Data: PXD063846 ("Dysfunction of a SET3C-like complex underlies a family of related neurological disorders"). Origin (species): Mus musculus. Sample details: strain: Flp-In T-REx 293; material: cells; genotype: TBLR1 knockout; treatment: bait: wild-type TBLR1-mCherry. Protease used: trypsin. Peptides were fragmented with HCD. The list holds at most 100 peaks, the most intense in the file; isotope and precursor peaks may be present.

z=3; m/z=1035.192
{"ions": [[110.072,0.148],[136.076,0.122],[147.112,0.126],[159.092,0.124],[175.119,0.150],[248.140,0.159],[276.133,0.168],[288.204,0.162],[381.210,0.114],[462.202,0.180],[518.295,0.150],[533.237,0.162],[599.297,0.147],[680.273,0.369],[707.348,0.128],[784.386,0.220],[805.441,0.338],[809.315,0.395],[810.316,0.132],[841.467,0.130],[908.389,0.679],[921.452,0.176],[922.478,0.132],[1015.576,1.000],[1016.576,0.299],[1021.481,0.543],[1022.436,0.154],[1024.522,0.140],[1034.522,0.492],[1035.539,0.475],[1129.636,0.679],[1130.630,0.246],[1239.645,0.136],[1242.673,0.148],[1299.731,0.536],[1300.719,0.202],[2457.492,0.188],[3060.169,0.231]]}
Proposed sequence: [Carbamidomethyl]-AFADAM[Oxidation]EVIPSTLAENAGLNPISTVTELR (prob. 0.75)
Neutral mass: 3102.554 Da
Matched peaks: 175.119 y1; 248.140 a2; 276.133 b2; 288.204 y2; 462.202 b4; 518.295 y4; 533.237 b5; 680.273 b6; 805.441 y7; 809.315 b7; 810.316 b7 13C; 908.389 b8; 1015.576 y9; 1016.576 y9 13C; 1021.481 b9; 1129.636 y10; 1130.630 y10 13C; 1299.731 y12